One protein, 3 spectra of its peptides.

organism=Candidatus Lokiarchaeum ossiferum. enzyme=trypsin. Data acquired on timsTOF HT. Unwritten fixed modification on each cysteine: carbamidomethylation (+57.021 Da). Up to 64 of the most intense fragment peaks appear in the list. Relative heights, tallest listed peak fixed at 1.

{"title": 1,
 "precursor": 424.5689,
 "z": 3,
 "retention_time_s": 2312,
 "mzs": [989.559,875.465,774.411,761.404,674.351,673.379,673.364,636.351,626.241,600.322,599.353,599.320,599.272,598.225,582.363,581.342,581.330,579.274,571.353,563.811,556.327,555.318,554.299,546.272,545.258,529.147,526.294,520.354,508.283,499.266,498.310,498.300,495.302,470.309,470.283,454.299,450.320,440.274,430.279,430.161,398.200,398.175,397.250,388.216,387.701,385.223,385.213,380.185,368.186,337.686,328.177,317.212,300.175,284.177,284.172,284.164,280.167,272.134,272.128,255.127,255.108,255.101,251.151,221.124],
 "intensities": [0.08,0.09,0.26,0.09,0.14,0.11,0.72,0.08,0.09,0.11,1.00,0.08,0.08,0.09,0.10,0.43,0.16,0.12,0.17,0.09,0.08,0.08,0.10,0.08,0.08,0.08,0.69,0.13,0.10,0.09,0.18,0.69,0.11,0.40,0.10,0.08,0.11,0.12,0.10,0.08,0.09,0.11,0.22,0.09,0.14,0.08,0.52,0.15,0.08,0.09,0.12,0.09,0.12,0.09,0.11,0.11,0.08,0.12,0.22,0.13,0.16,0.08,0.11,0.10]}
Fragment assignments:
  251.151 internal LH
  255.108 b2-NH3
  272.134 b2
  284.172 y2
  300.175 b5^2
  328.177 y5-H2O^2
  368.186 b3-NH3
  385.223 b3
  397.250 y3
  470.309 a4
  498.300 b4
  508.283 y4-H2O
  526.294 y4
  554.299 b9-H2O^2
  571.353 a5
  581.342 b5-H2O
  599.353 b5
  636.351 precursor^2
  673.364 y5
  774.411 y6
  875.465 b7
Suggested sequence: DRLLTFELHK (probable, 90%)

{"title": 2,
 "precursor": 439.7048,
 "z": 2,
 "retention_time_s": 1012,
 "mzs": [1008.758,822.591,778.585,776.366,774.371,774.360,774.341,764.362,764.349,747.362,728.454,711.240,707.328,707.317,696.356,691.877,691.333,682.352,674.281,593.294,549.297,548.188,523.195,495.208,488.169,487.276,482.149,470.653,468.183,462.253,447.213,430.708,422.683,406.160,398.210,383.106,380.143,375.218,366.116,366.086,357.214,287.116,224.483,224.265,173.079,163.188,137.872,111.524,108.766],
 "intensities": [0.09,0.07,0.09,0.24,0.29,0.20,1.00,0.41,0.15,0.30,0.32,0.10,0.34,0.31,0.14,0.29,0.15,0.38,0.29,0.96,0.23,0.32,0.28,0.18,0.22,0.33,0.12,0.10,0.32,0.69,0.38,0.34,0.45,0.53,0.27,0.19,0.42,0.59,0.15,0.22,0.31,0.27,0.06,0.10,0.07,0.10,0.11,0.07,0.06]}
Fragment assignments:
  357.214 y3-H2O
  375.218 y3
  430.708 precursor-H2O^2
  462.253 y4
  593.294 y5
  707.328 y6
  764.362 y7
Suggested sequence: NGNMSIDK (confident, 98%)

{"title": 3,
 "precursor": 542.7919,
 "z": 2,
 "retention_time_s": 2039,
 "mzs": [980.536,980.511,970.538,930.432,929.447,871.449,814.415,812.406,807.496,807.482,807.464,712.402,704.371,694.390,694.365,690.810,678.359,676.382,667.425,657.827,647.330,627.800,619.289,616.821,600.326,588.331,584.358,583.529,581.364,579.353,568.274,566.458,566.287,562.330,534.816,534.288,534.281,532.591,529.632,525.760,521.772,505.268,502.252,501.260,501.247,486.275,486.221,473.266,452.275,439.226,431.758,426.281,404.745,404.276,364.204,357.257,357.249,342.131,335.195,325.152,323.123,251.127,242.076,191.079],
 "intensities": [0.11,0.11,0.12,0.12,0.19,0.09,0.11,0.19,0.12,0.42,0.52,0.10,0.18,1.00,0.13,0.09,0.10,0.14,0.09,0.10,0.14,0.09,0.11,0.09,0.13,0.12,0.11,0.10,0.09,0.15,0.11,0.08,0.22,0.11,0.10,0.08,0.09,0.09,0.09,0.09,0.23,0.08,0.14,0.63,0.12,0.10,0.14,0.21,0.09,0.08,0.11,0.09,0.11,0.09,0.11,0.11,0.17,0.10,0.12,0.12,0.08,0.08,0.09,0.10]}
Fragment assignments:
  505.268 internal IDYL
  534.281 precursor-NH3^2
  562.330 y4-NH3
  579.353 y4
  676.382 y5-H2O
  694.390 y5
  807.464 y6
  970.538 y7
Suggested sequence: NYIDYLRK (confident, 98%)

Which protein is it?
Uncharacterized protein (NEF87_004636, A0ABY6HYD1).

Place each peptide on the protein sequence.
NYIDYLRK (216-223), NGNMSIDK (325-332), DRLLTFELHK (343-352).

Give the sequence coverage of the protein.
Residue count: 26 covered of 369 total (7%).